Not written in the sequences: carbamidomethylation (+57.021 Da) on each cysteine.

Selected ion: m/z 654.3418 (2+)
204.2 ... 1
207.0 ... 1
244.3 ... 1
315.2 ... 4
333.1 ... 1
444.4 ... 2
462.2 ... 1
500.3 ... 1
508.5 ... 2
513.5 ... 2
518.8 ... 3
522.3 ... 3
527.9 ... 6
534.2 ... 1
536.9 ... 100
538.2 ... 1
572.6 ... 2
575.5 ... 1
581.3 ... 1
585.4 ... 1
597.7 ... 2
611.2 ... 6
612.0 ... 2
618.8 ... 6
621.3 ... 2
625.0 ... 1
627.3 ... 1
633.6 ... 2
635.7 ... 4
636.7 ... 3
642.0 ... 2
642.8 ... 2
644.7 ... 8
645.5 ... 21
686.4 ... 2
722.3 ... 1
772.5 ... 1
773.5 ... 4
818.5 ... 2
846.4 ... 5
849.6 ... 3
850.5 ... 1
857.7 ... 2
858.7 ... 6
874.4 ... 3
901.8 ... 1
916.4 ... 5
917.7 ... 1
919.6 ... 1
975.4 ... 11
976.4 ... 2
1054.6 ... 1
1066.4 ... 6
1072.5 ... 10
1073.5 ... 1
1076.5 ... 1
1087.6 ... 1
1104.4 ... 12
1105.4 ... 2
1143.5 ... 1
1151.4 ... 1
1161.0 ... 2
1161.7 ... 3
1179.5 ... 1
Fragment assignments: {"527.9": "y9^2+", "846.4": "b7", "975.4": "b8", "1104.4": "b9", "1161.7": "b10", "315.2": "y3-H2O", "518.8": "y9-H2O^2+", "818.5": "a7", "645.5": "p-H2O^2+", "976.4": "b8 iso1", "1105.4": "b9 iso1"}
Possible identities:
1. RPGFQFIEEGK	99%
Elemental formula: C60H90N16O17
Monoisotopic mass: 1306.6670 Da
Intensity explained: 24%
Neutral mass: 1306.669 Da

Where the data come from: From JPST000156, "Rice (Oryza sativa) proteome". The sample derives from Oryza sativa. Proteins were cut into peptides with trypsin. Instrument = LTQ Orbitrap. The fragment scans are low resolution (about ±0.5 m/z).